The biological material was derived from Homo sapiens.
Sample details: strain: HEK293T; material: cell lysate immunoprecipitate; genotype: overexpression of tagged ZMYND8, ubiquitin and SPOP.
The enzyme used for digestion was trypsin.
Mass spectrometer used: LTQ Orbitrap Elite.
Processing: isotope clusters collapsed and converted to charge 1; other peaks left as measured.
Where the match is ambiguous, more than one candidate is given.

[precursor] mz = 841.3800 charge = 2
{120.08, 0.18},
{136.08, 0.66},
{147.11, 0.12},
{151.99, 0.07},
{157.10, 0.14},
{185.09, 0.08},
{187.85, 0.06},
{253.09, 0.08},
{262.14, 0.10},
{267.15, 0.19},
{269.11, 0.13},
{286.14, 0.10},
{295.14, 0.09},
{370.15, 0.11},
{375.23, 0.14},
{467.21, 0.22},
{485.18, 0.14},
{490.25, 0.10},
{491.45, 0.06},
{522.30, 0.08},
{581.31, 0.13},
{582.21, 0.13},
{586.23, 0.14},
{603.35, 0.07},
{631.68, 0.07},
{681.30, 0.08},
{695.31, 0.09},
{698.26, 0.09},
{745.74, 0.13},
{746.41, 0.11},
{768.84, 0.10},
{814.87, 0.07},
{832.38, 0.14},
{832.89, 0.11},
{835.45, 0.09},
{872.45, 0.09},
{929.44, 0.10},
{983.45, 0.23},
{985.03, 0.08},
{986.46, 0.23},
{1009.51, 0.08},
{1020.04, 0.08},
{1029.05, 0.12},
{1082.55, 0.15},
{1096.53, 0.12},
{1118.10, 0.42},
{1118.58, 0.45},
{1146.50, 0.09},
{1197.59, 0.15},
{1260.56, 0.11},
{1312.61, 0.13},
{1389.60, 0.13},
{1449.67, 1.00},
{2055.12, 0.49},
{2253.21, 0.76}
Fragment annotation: 1449.67 y12; 136.08 imm(Y); 983.45 y8; 1197.59 y10; 485.18 b4; 586.23 b5; 832.38 p-H2O 2+; 375.23 y3; 1312.61 y11; 1096.53 y9; 147.11 y1; 370.15 b3; 262.14 y2; 490.25 y4; 681.30 b6-H2O
Potential peptides:
1. TMHDTIGC[Carbamidomethyl]YLDIDK (99%)
Modifications: carbamidomethylation on C8; Chemical formula: C71H112N18O25S2; Precursor mass error: -2.0 ppm; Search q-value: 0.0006; From protein: ATP-dependent RNA helicase DDX1 (DDX1, Q92499); Residues: 187-200; Neutral mass: 1680.745 Da; Specificity: one end was not made by the enzyme; Order taken from the database: T1-M2, G7-L10